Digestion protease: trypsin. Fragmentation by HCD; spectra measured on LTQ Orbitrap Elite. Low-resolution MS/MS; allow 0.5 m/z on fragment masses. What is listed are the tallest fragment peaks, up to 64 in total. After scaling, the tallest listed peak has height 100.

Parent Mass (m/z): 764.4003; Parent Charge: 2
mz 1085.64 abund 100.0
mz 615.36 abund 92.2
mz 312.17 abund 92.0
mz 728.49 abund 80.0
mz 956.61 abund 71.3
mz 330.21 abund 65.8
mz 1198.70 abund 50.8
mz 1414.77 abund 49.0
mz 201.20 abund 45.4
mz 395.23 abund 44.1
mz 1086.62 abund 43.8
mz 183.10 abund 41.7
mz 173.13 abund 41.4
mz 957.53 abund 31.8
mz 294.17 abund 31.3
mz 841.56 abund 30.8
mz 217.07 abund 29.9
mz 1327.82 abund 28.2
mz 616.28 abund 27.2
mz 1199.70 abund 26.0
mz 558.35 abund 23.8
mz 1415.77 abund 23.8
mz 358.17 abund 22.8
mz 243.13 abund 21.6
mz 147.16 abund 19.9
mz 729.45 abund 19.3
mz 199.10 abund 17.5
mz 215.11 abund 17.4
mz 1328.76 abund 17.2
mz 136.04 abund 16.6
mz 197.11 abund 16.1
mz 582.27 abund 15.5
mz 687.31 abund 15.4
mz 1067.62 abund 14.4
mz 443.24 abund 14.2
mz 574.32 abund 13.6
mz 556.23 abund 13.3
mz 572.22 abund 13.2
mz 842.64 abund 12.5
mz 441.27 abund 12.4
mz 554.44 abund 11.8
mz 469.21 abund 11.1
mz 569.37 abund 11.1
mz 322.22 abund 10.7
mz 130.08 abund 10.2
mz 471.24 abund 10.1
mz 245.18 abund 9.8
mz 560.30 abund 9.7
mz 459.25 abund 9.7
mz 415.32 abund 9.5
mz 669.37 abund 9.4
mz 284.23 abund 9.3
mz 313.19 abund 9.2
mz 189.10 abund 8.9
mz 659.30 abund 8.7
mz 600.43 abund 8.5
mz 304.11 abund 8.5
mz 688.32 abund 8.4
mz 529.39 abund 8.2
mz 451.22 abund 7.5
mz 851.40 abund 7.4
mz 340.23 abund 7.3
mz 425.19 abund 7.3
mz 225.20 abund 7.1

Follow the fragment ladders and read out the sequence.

The neutral mass of the precursor (m/z 764.4003, 2+) is 1526.786 Da.

y ladder as read from the C-terminus, with water plus a proton (19.018) as the base:
y1 147.16: +128.14 = K/Q
y2 294.17: +147.01 = F
y3 395.23: +101.06 = T
y4 558.35: +163.12 = Y
y5 615.36: +57.01 = G
y6 728.49: +113.13 = L/I
y7 841.56: +113.07 = L/I
y8 956.61: +115.05 = D
y9 1085.64: +129.03 = E
y10 1198.70: +113.06 = L/I
y11 1327.82: +129.12 = E
y12 1414.77: +86.95 = S
How far from the last y ion to MH+? 113.02 = L/I

In the b series, reading runs from the N-terminus and begins at a proton (1.007):
b2 201.20: +200.19 = a gap that fits A + E, or C + P, or L/I + S, or T + V (order open)
b3 330.21: +129.01 = E
b4 443.24: +113.03 = L/I
b5 572.22: +128.98 = E
b6 687.31: +115.09 = D

The peptide matched here is ISELEDIIGYTFK; its mass is calculated as 1526.787 Da. The ladders do not distinguish L from I or K from Q.

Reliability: 0.99
Annotated peaks: 1085.64 -> y9; 615.36 -> y5; 312.17 -> b3-18; 728.49 -> y6; 956.61 -> y8; 330.21 -> b3; 1198.70 -> y10; 1414.77 -> y12; 201.20 -> b2; 395.23 -> y3; 1086.62 -> y9 iso1; 183.10 -> b2-18; 173.13 -> a2; 957.53 -> y8 iso1; 294.17 -> y2; 841.56 -> y7; 1327.82 -> y11; 616.28 -> y5 iso1; 1199.70 -> y10 iso1; 558.35 -> y4; 1415.77 -> y12 iso1; 147.16 -> y1; 729.45 -> y6 iso1; 1328.76 -> y11 iso1; 136.04 -> imm. Y; 687.31 -> b6; 1067.62 -> y9-18; 443.24 -> b4; 572.22 -> b5; 842.64 -> y7 iso1; 554.44 -> b5-18; 130.08 -> y1-17; 415.32 -> a4; 669.37 -> b6-18; 688.32 -> b6 iso1; 425.19 -> b4-18